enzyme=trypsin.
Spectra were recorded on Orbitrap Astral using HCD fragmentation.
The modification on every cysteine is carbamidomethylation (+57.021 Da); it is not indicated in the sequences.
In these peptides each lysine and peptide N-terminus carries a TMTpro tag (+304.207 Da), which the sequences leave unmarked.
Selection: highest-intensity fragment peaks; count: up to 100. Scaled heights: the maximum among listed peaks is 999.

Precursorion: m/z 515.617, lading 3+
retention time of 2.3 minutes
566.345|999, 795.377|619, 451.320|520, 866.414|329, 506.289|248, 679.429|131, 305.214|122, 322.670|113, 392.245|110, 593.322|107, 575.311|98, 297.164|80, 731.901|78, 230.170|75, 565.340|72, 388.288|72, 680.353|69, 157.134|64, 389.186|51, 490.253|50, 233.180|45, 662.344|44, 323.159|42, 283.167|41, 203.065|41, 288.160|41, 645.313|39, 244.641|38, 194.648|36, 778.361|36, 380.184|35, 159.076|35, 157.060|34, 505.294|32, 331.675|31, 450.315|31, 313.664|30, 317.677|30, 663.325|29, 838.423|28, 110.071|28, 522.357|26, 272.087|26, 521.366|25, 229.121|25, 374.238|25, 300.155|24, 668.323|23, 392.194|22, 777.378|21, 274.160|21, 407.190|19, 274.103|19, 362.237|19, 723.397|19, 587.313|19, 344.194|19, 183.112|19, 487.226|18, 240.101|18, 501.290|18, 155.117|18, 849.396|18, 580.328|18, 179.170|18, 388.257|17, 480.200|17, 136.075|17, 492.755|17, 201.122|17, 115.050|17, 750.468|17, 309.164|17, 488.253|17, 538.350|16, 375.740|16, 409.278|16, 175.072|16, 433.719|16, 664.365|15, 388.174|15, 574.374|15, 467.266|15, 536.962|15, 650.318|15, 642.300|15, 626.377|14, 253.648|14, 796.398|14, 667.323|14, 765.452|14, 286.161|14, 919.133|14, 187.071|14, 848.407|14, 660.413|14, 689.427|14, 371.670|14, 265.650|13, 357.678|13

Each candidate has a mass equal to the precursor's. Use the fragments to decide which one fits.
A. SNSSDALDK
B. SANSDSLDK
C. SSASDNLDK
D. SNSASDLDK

The answer is A. For the b and y ions, the match counts are 11 for A, 6 for B, 5 for C and 8 for D.

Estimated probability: 0.99
Assigned peaks: 157.060 int. SS-H2O, 159.076 int. DA-CO, 175.072 int. SS, 187.071 int. DA, 203.065 int. SD, 274.103 int. SDA, 300.155 int. DAL, 305.214 intact tag, 375.740 y4++, 392.245 b1, 451.320 y1, 506.289 b2, 566.345 y2, 575.311 b3-H2O, 593.322 b3, 662.344 b4-H2O, 663.325 b4-NH3, 679.429 y3, 680.353 b4, 750.468 y4, 777.378 b5-H2O, 778.361 b5-NH3, 795.377 b5, 838.423 a6, 848.407 b6-H2O, 849.396 b6-NH3, 866.414 b6